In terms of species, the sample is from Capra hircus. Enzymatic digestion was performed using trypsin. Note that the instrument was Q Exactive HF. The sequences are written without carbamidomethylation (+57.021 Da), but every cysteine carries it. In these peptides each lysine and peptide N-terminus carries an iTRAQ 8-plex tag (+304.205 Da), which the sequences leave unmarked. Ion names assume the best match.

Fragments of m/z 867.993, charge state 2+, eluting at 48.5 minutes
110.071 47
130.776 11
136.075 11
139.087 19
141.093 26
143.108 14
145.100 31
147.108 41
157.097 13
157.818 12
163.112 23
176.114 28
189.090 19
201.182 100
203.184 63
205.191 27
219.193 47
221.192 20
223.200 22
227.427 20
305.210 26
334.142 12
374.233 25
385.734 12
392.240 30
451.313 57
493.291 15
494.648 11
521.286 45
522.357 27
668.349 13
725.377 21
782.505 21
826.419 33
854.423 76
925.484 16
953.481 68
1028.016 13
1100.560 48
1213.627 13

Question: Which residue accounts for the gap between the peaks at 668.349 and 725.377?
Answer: The distance between the peaks is 57.028, which fits the residue mass of glycine (G), 57.021.

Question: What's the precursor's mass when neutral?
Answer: 1733.971 Da, obtained as 2 × (m/z − 1.00728).

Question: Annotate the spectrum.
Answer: y1 +K 451.31, y2 +A 522.36, y4 +FL 782.51, b1 +S 392.24, b2 +E 521.29, b3 +F 668.35, b4 +G 725.38, b5 +E 854.42, b6 +V 953.48, b7 +F 1100.56, b8 +L 1213.63, a2 493.29, a5 826.42, intact tag 305.21

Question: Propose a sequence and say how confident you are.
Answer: SEFGEVFLAK (0.99)

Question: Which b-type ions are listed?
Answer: b1, b2, b3, b4, b5, b6, b7 and b8.

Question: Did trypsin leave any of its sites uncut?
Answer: The peptide contains none.

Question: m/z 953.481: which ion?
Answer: At m/z 953.481 the ion is b6, which denotes the first 6 residues (SEFGEV), charge 1+.